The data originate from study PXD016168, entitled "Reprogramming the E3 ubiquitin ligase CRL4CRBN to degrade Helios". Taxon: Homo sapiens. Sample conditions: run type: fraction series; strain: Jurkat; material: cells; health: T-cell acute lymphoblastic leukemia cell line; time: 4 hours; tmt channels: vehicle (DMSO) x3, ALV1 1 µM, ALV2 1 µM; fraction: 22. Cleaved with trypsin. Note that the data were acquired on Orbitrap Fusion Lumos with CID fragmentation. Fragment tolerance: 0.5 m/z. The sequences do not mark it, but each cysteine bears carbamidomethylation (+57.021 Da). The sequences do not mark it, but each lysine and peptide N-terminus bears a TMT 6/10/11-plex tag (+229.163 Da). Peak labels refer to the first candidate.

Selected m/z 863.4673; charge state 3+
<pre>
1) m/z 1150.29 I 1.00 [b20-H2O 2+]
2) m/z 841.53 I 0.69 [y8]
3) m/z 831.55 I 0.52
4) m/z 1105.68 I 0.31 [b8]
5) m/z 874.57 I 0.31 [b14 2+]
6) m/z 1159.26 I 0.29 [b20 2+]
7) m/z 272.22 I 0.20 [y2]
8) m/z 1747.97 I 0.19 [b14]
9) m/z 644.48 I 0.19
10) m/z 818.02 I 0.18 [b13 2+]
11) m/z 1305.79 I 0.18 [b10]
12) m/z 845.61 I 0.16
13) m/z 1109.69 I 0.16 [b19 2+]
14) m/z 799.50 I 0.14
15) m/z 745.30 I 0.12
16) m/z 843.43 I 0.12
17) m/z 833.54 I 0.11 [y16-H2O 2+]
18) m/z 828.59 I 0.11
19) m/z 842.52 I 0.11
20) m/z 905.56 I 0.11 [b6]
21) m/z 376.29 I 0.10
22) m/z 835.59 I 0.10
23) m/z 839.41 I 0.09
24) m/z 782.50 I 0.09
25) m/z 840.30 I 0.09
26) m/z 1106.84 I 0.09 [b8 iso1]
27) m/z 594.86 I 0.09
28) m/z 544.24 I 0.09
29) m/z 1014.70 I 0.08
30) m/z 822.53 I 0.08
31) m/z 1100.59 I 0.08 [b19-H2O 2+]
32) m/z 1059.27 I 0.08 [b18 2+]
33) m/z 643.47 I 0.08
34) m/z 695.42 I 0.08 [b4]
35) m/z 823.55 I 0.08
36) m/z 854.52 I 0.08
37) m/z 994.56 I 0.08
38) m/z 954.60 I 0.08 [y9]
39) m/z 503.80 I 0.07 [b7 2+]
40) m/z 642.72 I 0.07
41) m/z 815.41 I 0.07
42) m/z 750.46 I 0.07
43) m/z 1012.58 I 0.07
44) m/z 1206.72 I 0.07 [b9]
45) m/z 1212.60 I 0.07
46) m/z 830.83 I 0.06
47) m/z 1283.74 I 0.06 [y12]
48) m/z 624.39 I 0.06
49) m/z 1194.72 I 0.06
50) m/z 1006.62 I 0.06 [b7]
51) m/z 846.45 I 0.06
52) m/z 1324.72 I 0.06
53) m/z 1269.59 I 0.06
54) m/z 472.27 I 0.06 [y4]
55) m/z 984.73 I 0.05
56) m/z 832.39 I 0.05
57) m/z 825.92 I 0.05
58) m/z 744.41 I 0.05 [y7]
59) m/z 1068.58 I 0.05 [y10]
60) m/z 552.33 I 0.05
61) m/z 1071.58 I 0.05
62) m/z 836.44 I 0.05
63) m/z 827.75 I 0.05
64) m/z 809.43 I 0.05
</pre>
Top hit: YSTNPITVTVSQNLPSGQTVPR
Confidence: almost certain
Competing matches: none in contention
PTMs: only the fixed ones; Molecular formula: C110[13C]4H187N30[15N]O37; Theoretical neutral mass: 2587.3809 Da; Error: -0.3 ppm; Backbone bonds with an ion: 13 of 21; From protein: TGF-beta-activated kinase 1 and MAP3K7-binding protein 3 (TAB3, Q8N5C8); Residues: 190-211; Protein's organism: Homo sapiens; Measured neutral mass: 2587.380 Da